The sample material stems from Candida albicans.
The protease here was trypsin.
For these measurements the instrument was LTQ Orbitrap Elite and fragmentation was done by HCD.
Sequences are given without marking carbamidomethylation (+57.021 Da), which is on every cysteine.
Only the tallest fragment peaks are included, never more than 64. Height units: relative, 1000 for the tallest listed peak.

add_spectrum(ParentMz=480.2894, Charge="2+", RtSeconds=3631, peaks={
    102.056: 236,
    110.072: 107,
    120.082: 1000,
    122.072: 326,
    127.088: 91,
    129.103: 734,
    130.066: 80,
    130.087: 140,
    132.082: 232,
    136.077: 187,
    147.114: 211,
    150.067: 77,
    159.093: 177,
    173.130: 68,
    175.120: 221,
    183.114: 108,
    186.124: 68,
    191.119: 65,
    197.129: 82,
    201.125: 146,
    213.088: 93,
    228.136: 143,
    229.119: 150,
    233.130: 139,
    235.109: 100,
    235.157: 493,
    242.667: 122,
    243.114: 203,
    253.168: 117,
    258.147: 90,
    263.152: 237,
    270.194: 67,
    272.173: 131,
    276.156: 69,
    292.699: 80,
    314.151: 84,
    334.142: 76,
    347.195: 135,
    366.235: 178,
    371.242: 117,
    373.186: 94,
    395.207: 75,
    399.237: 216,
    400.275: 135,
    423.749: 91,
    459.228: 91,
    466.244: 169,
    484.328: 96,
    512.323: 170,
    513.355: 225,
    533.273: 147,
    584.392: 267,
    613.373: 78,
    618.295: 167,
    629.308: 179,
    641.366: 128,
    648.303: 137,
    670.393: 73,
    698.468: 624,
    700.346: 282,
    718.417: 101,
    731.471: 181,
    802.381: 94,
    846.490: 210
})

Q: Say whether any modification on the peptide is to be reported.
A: None to report.

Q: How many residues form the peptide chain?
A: Peptide length = 8 residues.

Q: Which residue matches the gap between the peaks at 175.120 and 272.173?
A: Gap of 97.053 observed, consistent with residue mass 97.053 for proline (P).

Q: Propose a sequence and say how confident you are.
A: IDFAIKPR [0.99]

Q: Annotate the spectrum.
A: 120.082 is immonium F; 584.392 is y5; 513.355 is y4; 175.120 is y1; 846.490 is y7; 366.235 is y6²⁺; 229.119 is b2; 201.125 is a2; 272.173 is y2; 423.749 is y7²⁺; 292.699 is y5²⁺; 334.142 is int(DFA); 670.393 is b6-H2O

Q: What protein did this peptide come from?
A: Probable electron transfer flavoprotein subunit beta (CAALFM_CR09510CA, A0A1D8PTZ6), residues 15 to 22.

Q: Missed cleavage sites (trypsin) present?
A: There are none.

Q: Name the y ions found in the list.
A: y1, y2, y4, y5, y6 and y7.